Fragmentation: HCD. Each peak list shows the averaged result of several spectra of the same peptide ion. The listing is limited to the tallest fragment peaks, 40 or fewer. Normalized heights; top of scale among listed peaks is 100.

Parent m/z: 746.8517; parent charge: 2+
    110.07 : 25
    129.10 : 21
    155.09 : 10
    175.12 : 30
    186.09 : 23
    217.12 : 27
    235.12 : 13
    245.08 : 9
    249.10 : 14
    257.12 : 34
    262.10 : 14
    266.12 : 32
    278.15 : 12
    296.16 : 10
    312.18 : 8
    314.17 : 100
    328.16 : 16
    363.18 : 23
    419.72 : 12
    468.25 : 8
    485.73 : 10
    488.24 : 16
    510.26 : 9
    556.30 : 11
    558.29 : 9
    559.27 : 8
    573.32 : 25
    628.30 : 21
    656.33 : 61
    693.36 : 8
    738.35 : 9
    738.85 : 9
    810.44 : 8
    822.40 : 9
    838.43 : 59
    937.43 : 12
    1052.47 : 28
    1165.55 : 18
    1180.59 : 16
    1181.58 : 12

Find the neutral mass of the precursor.
First m/z − 1.00728, then × 2: 1491.689 Da.

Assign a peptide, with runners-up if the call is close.
* ANAAIDDEHMLHR: high

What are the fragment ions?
{"b3": 257.12, "y1": 175.12, "y8": 1052.47, "Imm-H": 110.07, "b2": 186.09, "y9": 1165.55, "b4": 328.16, "y4": 556.30, "precursor-17^2+ iso1": 738.85, "precursor-17^2+": 738.35, "y6": 822.40, "y5": 693.36, "y2": 312.18}

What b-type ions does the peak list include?
b2, b3 and b4.

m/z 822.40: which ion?
The ion y6 gives the peak at m/z 822.40; it corresponds to the last 6 residues (EHMLHR), charge 1+.

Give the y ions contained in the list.
y1, y2, y4, y5, y6, y8 and y9.